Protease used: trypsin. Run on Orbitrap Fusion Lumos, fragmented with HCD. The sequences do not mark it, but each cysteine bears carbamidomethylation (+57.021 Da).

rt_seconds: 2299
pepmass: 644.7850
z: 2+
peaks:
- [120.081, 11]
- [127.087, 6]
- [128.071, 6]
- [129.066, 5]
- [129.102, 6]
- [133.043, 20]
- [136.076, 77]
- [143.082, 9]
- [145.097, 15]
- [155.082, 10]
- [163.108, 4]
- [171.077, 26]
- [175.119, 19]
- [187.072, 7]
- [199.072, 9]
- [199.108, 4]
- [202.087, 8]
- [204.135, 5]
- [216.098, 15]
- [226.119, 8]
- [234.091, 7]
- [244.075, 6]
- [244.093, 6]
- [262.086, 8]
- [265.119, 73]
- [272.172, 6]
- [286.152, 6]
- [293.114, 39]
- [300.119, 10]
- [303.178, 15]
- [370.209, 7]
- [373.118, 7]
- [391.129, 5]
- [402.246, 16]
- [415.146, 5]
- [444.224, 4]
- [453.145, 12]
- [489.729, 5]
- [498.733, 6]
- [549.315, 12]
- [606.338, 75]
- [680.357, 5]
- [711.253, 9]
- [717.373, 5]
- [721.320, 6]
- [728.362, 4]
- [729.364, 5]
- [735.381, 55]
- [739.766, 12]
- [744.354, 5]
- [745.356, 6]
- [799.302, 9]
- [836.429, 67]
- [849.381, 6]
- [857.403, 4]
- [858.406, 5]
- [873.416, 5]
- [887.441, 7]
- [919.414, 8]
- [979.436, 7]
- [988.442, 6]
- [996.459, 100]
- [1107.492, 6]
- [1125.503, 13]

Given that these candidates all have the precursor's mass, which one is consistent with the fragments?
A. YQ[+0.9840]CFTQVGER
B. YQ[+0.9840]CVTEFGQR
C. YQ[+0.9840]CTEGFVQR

C, YQ[+0.9840]CTEGFVQR. For the b and y ions, the match counts are 7 for A, 8 for B and 12 for C.

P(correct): 99%
Peak identities:
175.119	y1
303.178	y2
402.246	y3
549.315	y4
606.338	y5
735.381	y6
836.429	y7
996.459	y8
498.733	y8++
1125.503	y9
293.114	b2
453.145	b3
286.152	y2-NH3
717.373	y6-H2O
979.436	y8-NH3
489.729	y8-H2O++
1107.492	y9-H2O
265.119	a2
187.072	internal-EG
234.091	internal-CT-CO
244.075	internal-CT-H2O
262.086	internal-CT
373.118	internal-Q[+0.9840]CT-H2O
391.129	internal-Q[+0.9840]CT
120.081	immonium F
133.043	immonium C(cam)
136.076	immonium Y